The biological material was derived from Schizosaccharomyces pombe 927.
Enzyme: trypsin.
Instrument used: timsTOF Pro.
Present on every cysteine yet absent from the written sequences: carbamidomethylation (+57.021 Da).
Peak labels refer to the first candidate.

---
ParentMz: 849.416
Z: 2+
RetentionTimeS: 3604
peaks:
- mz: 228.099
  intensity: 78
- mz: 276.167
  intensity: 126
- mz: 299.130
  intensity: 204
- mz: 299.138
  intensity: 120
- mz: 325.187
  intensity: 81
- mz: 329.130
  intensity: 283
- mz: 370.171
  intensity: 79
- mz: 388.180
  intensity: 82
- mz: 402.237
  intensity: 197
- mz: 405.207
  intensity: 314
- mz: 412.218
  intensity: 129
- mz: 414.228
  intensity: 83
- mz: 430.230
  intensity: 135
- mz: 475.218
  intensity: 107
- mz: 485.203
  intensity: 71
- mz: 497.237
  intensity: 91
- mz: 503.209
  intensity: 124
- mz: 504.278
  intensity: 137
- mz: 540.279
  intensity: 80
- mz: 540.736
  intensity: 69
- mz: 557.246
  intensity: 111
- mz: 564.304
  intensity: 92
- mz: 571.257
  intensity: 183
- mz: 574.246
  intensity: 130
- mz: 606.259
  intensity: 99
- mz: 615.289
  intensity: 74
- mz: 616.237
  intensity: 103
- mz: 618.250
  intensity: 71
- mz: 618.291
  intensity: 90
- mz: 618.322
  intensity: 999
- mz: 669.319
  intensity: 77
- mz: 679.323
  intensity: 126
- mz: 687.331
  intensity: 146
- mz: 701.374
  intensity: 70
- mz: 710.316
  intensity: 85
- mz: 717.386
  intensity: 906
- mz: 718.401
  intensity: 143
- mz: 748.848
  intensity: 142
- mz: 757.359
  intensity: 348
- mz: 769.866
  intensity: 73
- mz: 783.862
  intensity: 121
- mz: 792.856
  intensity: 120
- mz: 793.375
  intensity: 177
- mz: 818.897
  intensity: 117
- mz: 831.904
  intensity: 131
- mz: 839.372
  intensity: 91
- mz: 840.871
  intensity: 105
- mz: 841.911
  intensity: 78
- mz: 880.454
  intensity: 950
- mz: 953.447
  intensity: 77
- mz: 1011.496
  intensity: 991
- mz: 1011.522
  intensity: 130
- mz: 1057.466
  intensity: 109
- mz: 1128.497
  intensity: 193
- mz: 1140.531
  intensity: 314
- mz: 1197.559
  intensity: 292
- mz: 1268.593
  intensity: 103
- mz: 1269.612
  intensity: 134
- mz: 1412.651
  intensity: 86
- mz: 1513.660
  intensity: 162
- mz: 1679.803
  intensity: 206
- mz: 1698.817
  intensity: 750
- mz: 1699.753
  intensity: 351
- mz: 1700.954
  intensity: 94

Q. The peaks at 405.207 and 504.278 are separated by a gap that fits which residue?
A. Observed difference: 99.071. Matching residue: valine (V). Residue mass: 99.068.

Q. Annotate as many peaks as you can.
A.
y2	276.17
y3	405.21
y4	504.28
y5	618.32
y6	717.39
y7	880.45
y8	1011.50
y9	1140.53
y10	1197.56
y11	1268.59
y13	1412.65
y14(2+)	757.36
b5	430.23
b8	687.33
y3-NH3	388.18
y14-NH3(2+)	748.85
y15-H2O(2+)	783.86
b4-H2O	325.19
b5-H2O	412.22
b7-H2O	540.28
b8-H2O	669.32
a5	402.24

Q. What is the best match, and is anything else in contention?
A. IATGSAGEMYVNVETR
ID confidence: 0.99

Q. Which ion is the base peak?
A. The m/z 618.322 peak is y5, meaning the last 5 residues (NVETR), charge 1+.

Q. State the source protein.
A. FAS1 domain-containing protein fsc1 (fsc1, O94439), residues 380 to 395.